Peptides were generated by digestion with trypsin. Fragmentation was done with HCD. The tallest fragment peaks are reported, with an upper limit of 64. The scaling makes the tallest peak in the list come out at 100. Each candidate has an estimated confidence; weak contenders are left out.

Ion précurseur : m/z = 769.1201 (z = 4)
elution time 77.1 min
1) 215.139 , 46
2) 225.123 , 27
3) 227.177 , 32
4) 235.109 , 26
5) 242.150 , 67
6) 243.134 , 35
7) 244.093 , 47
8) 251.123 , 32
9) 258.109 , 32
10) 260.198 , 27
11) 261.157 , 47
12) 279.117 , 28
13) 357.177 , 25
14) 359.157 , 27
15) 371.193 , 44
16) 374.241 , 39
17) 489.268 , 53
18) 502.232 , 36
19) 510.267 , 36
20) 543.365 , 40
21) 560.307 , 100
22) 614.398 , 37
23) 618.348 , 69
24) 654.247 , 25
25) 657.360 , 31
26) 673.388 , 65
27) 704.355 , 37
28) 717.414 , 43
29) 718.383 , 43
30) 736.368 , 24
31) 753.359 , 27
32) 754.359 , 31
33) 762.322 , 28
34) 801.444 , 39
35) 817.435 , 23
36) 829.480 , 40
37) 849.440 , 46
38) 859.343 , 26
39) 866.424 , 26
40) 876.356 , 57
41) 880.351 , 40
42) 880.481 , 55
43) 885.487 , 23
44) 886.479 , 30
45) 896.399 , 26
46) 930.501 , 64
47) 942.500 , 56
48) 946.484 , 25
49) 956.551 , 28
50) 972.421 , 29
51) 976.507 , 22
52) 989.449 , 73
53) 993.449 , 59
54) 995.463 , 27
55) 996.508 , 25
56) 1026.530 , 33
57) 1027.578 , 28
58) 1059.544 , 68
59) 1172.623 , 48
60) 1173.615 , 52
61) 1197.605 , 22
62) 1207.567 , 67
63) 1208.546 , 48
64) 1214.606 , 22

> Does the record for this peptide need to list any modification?
None to report.

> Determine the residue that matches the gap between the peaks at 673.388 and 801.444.
Observed 128.056, residue mass 128.059, matched to glutamine (Q).

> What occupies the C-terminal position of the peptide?
K, that is, lysine.

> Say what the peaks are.
261.157 [y2] | 374.241 [y3] | 489.268 [y4] | 560.307 [y5] | 673.388 [y6] | 801.444 [y7] | 930.501 [y8] | 1059.544 [y9] | 1172.623 [y10] | 242.150 [b2] | 371.193 [b3] | 502.232 [b4] | 762.322 [b6] | 876.356 [b7] | 989.449 [b8] | 225.123 [b2-NH3] | 859.343 [b7-NH3] | 972.421 [b8-NH3] | 357.177 [int. ENL]

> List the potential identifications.
LQEMMENLIQANENNELEEQIADLNK
Estimated probability: 0.99
Other candidates: n/a

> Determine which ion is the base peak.
m/z 560.307 is identified as y5, representing the last 5 residues (ADLNK), charge 1+.

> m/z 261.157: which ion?
The peak at m/z 261.157 is y2: the last 2 residues (NK), charge 1+.

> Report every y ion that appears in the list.
y2, y3, y4, y5, y6, y7, y8, y9 and y10.

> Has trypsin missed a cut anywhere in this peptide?
Count: 0.